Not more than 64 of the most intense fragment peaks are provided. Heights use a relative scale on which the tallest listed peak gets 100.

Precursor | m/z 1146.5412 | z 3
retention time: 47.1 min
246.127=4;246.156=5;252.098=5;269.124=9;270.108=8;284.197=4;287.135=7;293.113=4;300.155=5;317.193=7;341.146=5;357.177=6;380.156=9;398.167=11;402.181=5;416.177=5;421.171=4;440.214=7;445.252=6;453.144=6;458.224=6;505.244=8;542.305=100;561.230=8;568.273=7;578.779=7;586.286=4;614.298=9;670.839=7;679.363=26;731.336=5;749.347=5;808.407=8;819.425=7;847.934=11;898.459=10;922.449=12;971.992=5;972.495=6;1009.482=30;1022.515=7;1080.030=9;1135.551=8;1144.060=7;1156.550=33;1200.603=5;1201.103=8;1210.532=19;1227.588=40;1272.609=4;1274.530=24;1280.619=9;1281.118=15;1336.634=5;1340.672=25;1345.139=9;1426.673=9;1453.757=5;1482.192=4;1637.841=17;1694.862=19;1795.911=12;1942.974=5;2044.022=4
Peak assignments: y2 +AR = 246.156, y3 +A = 317.193, y5 +GA = 445.252, y6 +P = 542.305, y7 +H = 679.363, y8 +E = 808.407, y9 +N = 922.449, y10 +S = 1009.482, y10^2+ = 505.244, y11 +F = 1156.550, y11^2+ = 578.779, y12 +A = 1227.588, y12^2+ = 614.298, y13 +L = 1340.672, y13^2+ = 670.839, y14 +L = 1453.757, y16 +PS = 1637.841, y16^2+ = 819.425, y17 +G = 1694.862, y17^2+ = 847.934, y18 +T = 1795.911, y18^2+ = 898.459, y19 +F = 1942.974, y19^2+ = 971.992, y20 +T = 2044.022, y20^2+ = 1022.515, y21^2+ +D = 1080.030, y22^2+ +Q = 1144.060, y23^2+ +L = 1200.603, y24^2+ +C[+57.0215] = 1280.619, y25^2+ +E = 1345.139, y26^2+ +Y = 1426.673, b3 +AVE = 300.155, b4 +G = 357.177, b5 +T = 458.224, b6 +Q = 586.286, b7 +Y = 749.347, y22-17^2+ = 1135.551, y25-17^2+ = 1336.634, y27-17^2+ = 1482.192, b5-18 = 440.214, b6-18 = 568.273, b7-18 = 731.336, internal GTQ-18 = 269.124, internal GTQ = 287.135, internal YE = 293.113, internal C[+57.0215]LQ = 402.181, internal EGTQ = 416.177, internal QYE = 421.171, internal YEC[+57.0215] = 453.144, y19^2+ iso1 = 972.495, y23^2+ iso1 = 1201.103, y24^2+ iso1 = 1281.118
Rank 1: AVEGTQYEC[+57.0215]LQDTFTGPSLLAFSNEHPGAAAR
Posterior probability: 0.99
Modifications: carbamidomethylation on C9
Precursor mass error: +0.7 ppm
Protein's organism: Aliivibrio salmonicida
Precursor neutral mass: 3436.602 Da
Order not shown by the fragments: A1-E3, P17-S18, G28-A29, A31-R32

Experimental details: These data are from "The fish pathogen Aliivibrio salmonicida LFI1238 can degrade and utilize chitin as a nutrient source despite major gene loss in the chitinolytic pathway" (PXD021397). The sample originates from Aliivibrio salmonicida LFI1238. Recorded for this sample: strain: LFI1238; medium: minimal medium with 1% beta-chitin as sole carbon source; time: mid-exponential phase. Proteins were proteolysed with trypsin. Fragmentation was carried out by HCD, with Q Exactive as the instrument.